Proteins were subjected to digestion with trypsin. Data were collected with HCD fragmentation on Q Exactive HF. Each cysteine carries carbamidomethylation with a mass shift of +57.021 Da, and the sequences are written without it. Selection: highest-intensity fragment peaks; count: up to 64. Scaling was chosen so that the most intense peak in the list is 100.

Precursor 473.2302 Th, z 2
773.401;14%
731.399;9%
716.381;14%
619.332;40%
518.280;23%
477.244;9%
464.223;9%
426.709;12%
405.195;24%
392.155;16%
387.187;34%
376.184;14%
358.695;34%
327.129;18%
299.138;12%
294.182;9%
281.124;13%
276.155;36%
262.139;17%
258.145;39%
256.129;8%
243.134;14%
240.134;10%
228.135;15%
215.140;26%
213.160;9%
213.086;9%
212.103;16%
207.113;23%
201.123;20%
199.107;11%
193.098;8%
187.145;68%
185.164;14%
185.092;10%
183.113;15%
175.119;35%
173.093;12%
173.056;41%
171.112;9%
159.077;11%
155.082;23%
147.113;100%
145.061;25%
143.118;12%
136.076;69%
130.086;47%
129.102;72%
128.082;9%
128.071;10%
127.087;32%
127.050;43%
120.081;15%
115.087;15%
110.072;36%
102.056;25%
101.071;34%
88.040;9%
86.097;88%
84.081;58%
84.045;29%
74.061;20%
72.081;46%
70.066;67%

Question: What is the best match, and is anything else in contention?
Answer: GDGPTIEEK
ID confidence: 99%

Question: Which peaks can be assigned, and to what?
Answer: y1 at 147.113; y2 at 276.155; y3 at 405.195; y4 at 518.280; y5 at 619.332; y6 at 716.381; y6^2 at 358.695; y7 at 773.401; b2 at 173.056; b4 at 327.129; y1-H2O at 129.102; y1-NH3 at 130.086; y2-H2O at 258.145; y3-H2O at 387.187; a2 at 145.061; prec-H2O^2 at 464.223; internal GPT at 256.129; imm P at 70.066; imm T at 74.061; imm E-H2O at 84.045; imm K-NH3 at 84.081; imm L/I at 86.097; imm D at 88.040; imm E at 102.056

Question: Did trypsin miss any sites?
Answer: None present.